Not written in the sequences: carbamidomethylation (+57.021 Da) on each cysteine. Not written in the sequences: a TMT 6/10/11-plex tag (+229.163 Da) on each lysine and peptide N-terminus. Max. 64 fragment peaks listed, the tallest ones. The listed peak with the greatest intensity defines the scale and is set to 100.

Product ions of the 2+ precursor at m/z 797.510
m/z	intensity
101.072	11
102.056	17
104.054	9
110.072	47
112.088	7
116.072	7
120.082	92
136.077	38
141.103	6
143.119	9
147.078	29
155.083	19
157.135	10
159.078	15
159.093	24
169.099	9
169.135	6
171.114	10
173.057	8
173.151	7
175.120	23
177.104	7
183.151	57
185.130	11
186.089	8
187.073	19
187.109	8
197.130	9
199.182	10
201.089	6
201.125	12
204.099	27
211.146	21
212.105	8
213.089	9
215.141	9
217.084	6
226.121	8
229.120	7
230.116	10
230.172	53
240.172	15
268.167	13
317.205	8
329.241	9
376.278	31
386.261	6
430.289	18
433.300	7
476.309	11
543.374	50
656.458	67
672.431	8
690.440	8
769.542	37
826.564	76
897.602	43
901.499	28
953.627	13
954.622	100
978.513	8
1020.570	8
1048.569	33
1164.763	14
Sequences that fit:
1) SILIIGAGPIIIGQ: 99%
Calculated mass: 1593.0068 Da
Matched intensity: 44%
Backbone bonds with an ion: 11 of 13
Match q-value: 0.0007
Neutral mass: 1593.005 Da
Peptide ends: one end was not made by the enzyme
Order not shown by the fragments: P9-I10
Fragment ions:
101.072	11	immonium Q
102.056	17	unknown
104.054	9	unknown
110.072	47	unknown
112.088	7	unknown
116.072	7	unknown
120.082	92	unknown
136.077	38	unknown
141.103	6	unknown
143.119	9	unknown
147.078	29	y1
155.083	19	unknown
157.135	10	unknown
159.078	15	unknown
159.093	24	unknown
169.099	9	unknown
169.135	6	unknown
171.114	10	unknown
173.057	8	unknown
173.151	7	unknown
175.120	23	unknown
177.104	7	unknown
183.151	57	unknown
185.130	11	unknown
186.089	8	y2-H2O
187.073	19	y2-NH3
187.109	8	unknown
197.130	9	unknown
199.182	10	unknown
201.089	6	unknown
201.125	12	unknown
204.099	27	y2
211.146	21	unknown
212.105	8	unknown
213.089	9	unknown
215.141	9	unknown
217.084	6	unknown
226.121	8	internal AGP
229.120	7	unknown
230.116	10	unknown
230.172	53	tag ion
240.172	15	unknown
268.167	13	internal GPI
317.205	8	b1
329.241	9	unknown
376.278	31	unknown
386.261	6	unknown
430.289	18	b2
433.300	7	unknown
476.309	11	unknown
543.374	50	b3
656.458	67	b4
672.431	8	unknown
690.440	8	unknown
769.542	37	b5
826.564	76	b6
897.602	43	b7
901.499	28	unknown
953.627	13	unknown
954.622	100	b8
978.513	8	unknown
1020.570	8	unknown
1048.569	33	unknown
1164.763	14	b10

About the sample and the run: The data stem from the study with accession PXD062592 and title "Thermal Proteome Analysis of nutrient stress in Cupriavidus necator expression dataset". Taxonomy: Cupriavidus necator H16. The sample: strain: H16; material: cells. Protease: trypsin. MS instrument: Q Exactive. The software merged each recognised isotope cluster into one peak at charge 1.